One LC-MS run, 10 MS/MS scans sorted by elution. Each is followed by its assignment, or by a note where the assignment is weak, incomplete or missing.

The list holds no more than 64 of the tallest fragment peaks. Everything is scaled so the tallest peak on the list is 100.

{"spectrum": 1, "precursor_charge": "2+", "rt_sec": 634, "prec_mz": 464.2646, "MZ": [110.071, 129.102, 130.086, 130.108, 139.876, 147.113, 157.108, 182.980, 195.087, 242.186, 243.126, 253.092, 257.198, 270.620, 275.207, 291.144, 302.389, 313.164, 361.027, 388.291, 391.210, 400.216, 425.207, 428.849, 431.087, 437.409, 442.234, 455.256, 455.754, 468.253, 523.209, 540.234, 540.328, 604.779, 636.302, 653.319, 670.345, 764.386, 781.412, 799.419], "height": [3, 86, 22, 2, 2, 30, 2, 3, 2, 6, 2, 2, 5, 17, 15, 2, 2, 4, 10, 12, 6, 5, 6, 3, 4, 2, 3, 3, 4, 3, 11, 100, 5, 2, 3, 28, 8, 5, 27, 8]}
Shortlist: {"RMHDIKK": "75%", "other": "25%"}
Fragment matches: 110.071: imm H; 129.102: y1-H2O; 130.086: y1-NH3; 147.113: y1; 242.186: internal-IK; 253.092: internal-HD; 257.198: y2-H2O; 270.620: b4++; 275.207: y2; 388.291: y3; 391.210: b6++; 425.207: b3; 455.256: parent-H2O++; 455.754: parent-NH3++; 523.209: b4-NH3; 540.234: b4; 653.319: b5; 764.386: b6-NH3; 781.412: b6

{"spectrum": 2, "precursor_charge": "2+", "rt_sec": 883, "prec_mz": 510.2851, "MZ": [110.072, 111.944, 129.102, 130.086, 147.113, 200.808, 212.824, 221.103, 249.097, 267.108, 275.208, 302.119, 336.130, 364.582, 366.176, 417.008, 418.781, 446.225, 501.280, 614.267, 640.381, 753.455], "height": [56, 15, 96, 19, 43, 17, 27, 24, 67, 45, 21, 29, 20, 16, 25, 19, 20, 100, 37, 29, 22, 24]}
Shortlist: {"EHIDHIKK": "85%", "other": "15%"}
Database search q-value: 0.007
Source protein: Caveolae-associated protein 4 (Cavin4, A2AMM0)
Order taken from the database: E1-H2, D4-I6
Fragment matches: 110.072: imm H; 129.102: y1-H2O; 130.086: y1-NH3; 147.113: y1; 249.097: b2-H2O; 267.108: b2; 275.208: y2; 366.176: internal-HID; 501.280: parent-H2O++; 614.267: b5-H2O; 640.381: y5; 753.455: y6

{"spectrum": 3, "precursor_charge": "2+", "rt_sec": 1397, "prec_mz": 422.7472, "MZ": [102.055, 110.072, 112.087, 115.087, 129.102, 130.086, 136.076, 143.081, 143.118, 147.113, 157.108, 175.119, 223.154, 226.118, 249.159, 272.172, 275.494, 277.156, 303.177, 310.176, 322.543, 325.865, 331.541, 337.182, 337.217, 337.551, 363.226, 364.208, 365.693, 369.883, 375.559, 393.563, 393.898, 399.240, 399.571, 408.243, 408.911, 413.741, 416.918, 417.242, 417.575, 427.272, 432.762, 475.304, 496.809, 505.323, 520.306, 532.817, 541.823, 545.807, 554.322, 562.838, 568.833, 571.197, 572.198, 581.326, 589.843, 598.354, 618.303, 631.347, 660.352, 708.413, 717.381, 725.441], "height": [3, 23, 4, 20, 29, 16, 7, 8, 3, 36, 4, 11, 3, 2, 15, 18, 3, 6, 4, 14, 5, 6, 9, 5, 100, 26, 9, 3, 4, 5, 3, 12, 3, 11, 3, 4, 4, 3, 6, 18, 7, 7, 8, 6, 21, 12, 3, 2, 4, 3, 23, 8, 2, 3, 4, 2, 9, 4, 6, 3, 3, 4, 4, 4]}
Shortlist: not identified

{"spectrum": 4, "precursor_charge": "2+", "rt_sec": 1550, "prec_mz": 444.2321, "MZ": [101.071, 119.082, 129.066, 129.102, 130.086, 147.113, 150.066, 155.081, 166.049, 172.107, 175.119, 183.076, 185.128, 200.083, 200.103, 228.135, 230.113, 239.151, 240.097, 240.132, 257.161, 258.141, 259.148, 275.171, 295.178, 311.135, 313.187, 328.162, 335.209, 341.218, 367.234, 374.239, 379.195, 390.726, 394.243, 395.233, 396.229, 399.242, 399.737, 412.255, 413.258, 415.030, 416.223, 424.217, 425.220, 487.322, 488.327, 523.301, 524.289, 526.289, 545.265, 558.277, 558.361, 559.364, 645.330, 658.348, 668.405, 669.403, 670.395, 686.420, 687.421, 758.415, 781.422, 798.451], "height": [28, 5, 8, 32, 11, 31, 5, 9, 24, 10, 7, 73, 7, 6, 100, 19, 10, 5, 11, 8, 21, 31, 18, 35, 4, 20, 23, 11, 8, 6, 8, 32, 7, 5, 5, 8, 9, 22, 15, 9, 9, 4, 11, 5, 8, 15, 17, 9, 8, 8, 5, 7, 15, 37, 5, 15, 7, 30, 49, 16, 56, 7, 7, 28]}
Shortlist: no peptide assigned

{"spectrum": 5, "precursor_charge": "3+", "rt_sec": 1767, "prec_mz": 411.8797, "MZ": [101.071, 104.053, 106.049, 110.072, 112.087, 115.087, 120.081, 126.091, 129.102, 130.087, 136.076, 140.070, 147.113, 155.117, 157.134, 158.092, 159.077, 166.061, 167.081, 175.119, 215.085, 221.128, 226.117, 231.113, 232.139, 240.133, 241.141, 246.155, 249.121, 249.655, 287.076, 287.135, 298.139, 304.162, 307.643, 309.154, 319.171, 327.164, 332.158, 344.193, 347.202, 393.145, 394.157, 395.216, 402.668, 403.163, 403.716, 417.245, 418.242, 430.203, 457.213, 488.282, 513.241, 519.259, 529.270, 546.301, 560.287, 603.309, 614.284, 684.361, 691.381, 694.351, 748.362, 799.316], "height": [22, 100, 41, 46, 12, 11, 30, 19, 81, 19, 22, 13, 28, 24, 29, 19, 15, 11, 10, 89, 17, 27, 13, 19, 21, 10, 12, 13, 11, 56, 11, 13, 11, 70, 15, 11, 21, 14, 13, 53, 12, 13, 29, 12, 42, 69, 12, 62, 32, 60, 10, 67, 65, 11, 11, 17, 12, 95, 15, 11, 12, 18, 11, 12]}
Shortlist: no confident match

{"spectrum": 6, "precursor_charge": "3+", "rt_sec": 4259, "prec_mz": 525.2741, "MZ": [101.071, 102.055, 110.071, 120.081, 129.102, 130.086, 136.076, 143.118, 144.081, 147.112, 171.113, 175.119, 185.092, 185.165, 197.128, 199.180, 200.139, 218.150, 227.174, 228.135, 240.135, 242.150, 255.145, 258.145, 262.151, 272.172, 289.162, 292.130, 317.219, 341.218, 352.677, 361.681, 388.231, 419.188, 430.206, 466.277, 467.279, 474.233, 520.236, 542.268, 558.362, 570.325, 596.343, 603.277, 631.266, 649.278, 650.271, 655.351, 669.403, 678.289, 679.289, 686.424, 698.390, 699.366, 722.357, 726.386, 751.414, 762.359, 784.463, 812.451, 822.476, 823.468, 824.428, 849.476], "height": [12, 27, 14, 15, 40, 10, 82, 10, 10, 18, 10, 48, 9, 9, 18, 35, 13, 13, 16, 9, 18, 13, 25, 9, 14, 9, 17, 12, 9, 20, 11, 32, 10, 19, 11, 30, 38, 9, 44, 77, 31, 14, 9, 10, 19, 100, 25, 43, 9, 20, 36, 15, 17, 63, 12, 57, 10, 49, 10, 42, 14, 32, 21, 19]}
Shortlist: no reliable match

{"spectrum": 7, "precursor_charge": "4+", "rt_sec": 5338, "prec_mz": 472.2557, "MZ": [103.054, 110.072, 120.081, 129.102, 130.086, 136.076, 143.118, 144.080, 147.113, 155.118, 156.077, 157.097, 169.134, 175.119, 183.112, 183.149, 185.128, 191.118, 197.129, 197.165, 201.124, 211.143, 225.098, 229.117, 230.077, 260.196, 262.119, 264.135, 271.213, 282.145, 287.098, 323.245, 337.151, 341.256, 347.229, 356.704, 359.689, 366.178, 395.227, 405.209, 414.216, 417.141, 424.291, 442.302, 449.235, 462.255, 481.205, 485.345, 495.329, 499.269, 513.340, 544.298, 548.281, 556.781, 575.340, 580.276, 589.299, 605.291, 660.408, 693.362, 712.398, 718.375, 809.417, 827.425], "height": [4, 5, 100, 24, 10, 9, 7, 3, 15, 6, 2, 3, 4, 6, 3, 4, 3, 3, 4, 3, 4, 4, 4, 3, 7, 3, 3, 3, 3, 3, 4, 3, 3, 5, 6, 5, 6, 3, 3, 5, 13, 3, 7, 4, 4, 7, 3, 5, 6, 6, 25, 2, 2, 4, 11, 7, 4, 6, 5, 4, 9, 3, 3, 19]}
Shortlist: not identified

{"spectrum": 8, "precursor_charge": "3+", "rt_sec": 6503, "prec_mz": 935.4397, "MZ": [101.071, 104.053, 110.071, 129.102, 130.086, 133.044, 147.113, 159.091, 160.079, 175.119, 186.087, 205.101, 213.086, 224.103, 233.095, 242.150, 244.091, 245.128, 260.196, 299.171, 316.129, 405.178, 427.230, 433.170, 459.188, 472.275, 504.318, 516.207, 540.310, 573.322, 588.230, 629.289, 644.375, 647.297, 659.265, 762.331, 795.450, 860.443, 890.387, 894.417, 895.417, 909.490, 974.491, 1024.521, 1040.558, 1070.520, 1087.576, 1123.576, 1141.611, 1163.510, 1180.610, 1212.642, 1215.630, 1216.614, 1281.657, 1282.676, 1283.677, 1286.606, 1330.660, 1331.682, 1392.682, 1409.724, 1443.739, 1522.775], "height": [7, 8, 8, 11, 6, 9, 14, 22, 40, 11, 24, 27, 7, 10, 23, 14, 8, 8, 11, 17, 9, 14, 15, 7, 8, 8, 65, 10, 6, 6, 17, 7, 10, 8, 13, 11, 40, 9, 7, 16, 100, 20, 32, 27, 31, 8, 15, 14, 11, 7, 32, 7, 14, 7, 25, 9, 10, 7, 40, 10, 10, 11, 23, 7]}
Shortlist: not identified
Some peaks fit a peptide that may have been co-isolated: ANLQIDQINTDLNLER, 2+, precursor 935.49. Ions: 175.119: y1; 186.087: b2; 299.171: b3; 427.230: b4; 540.310: b5; 644.375: y5; 860.443: y7; 974.491: y8; 1087.576: y9; 1215.630: y10; 1330.660: y11; 1443.739: y12

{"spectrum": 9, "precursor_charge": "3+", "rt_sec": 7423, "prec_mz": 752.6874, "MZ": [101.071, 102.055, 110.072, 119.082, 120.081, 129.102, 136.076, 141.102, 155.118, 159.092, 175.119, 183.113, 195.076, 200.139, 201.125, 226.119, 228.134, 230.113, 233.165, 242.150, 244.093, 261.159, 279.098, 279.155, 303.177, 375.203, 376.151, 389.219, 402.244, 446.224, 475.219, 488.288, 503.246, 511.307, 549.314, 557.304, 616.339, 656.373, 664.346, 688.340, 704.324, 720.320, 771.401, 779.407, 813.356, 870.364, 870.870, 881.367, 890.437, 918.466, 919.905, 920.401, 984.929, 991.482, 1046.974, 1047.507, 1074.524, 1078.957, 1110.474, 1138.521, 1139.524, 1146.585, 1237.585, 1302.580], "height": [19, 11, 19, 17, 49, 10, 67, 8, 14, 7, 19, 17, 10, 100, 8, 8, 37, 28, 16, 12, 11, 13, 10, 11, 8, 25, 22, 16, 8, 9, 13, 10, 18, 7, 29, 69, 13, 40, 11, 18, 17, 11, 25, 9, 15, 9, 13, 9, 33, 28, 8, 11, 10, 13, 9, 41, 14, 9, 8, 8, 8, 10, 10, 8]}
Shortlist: no reliable match
Some peaks fit a peptide that may have been co-isolated: NIFLQYASTEVDGEHYM[Oxidation]TPEDFVQR, 4+, precursor 752.10. Ions: 175.119: y1; 228.134: b2; 303.177: y2; 375.203: b3; 402.244: y3; 488.288: b4; 549.314: y4; 779.407: b6; 890.437: y7; 991.482: y8; 1138.521: y9

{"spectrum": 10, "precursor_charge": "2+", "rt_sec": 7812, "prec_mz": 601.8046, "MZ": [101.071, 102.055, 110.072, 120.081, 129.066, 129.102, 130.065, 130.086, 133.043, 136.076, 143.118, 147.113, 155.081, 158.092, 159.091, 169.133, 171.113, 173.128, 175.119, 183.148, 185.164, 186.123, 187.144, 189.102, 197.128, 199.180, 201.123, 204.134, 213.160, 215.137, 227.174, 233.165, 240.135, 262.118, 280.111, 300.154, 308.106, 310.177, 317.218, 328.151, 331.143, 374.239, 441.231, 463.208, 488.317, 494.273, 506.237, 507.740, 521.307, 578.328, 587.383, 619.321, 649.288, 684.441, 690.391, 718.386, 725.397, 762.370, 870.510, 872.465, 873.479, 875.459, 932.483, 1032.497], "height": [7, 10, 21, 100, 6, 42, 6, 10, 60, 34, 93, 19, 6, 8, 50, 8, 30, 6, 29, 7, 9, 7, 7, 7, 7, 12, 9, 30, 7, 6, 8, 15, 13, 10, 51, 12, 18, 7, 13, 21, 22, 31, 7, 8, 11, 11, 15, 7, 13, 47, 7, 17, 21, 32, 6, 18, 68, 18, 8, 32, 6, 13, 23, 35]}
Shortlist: unidentified

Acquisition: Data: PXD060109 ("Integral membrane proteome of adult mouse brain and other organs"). Source organism: Mus musculus. The sample: genotype: wild type; material: heart; extract: integral membrane fraction (carbonate-extracted); time: adult. Proteins were proteolysed with trypsin.